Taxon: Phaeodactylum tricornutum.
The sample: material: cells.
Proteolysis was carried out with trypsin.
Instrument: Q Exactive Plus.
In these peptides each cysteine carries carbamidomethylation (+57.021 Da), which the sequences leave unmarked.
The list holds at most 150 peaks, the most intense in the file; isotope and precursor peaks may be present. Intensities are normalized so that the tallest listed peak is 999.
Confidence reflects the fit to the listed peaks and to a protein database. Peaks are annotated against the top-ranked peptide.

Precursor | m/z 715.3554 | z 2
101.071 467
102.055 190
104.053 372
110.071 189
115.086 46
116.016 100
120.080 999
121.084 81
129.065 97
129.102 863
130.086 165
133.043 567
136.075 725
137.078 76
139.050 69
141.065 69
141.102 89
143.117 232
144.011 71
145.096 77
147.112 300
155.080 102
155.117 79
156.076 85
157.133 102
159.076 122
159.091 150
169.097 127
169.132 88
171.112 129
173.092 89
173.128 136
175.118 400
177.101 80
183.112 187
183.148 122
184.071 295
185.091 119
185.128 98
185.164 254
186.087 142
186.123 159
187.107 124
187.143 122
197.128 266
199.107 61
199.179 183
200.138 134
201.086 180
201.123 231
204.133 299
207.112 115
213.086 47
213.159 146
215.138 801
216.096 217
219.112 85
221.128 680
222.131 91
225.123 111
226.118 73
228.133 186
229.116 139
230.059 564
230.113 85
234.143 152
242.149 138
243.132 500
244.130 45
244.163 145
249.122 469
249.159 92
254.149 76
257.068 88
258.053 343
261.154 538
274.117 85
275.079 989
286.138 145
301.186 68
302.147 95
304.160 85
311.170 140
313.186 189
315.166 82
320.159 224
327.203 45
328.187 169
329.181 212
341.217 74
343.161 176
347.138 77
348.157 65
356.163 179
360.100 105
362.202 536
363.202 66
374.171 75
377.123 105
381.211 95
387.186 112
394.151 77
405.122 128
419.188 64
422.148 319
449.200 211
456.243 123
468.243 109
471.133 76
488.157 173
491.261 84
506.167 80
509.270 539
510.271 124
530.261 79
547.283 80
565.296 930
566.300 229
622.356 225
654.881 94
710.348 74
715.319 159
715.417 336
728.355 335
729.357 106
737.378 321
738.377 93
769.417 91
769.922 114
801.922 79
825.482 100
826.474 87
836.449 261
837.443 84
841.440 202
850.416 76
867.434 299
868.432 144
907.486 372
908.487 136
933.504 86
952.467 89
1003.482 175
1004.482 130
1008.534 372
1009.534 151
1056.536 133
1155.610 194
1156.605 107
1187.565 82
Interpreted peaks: 147.11 [y1] | 234.14 [y2] | 381.21 [y3] | 468.24 [y4] | 565.30 [y5] | 728.36 [y6] | 841.44 [y7] | 1056.54 [y9] | 1187.57 [y10] | 243.13 [b2] | 374.17 [b3] | 129.10 [y1-H2O] | 130.09 [y1-NH3] | 363.20 [y3-H2O] | 547.28 [y5-H2O] | 710.35 [y6-H2O] | 952.47 [y8-NH3] | 225.12 [b2-H2O] | 356.16 [b3-H2O] | 102.06 [a1] | 215.14 [a2] | 311.17 [int SQL-H2O] | 329.18 [int SQL] | 347.14 [int MSQ] | 419.19 [int PSFS] | 101.07 [immonium Q] | 104.05 [immonium M] | 120.08 [immonium F] | 136.08 [immonium Y] | 121.08 [immonium F isotope] | 137.08 [immonium Y isotope] | 566.30 [y5 isotope] | 729.36 [y6 isotope]
Suggested sequence: ELMSQLYPSFSK (very high)
Mods: none; Elemental formula: C65H100N14O20S; Calculated monoisotopic mass: 1428.6959 Da; Residues the ladder does not order: E1-L2, S4-Q5